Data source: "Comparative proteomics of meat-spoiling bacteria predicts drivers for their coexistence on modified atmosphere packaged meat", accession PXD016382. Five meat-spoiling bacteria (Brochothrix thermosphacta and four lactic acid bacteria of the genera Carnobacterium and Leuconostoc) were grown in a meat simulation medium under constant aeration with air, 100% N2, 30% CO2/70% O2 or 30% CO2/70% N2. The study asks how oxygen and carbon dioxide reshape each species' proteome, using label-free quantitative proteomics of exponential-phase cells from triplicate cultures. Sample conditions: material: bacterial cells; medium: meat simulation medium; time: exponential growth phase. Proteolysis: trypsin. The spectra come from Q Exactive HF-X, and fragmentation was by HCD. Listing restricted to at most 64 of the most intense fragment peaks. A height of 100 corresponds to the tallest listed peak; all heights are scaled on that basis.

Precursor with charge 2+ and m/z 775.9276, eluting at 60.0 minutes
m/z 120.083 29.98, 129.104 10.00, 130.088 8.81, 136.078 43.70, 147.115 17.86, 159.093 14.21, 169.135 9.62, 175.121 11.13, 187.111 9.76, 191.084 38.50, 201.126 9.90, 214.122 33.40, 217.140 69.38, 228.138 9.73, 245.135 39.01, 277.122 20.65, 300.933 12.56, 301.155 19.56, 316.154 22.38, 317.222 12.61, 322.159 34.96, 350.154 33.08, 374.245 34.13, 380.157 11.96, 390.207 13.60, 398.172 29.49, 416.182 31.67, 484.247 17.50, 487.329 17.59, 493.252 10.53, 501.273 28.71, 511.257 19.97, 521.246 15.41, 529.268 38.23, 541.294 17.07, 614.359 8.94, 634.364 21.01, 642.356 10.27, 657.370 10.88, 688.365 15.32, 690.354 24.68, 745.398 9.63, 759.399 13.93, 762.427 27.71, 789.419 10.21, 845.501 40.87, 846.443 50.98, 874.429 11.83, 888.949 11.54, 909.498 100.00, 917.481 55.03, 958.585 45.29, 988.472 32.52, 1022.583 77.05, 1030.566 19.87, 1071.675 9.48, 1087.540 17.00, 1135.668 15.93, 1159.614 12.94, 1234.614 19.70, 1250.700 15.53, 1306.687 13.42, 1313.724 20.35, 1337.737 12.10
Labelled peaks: 120.083 is immonium F, 129.104 is y1-H2O, 130.088 is y1-NH3, 147.115 is y1, 187.111 is internal VS, 214.122 is b3, 228.138 is internal IGG, 301.155 is b4, 316.154 is internal SDI, 317.222 is y3, 374.245 is y4, 398.172 is b5-H2O, 416.182 is b5, 487.329 is y5, 501.273 is a6, 511.257 is b6-H2O, 529.268 is b6, 614.359 is a7, 634.364 is y6, 642.356 is b7, 745.398 is y7-NH3, 762.427 is y7, 789.419 is b8, 845.501 is y8-CH4SO, 909.498 is y8, 917.481 is b9, 958.585 is y9-CH4SO, 1022.583 is y9, 1071.675 is y10-CH4SO, 1135.668 is y10, 1250.700 is y11, 1337.737 is y12
Rank 1: GGVSDIIFQM(+15.99)IGGLK
Match confidence: 0.99
Formula: C69H115N17O21S; Precursor mass error: +15.0 ppm; Matched intensity: 54%; Cleavages seen: 11 of 14; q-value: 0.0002; Organism: Carnobacterium maltaromaticum; Order taken from the database: G1-V3, G13-L14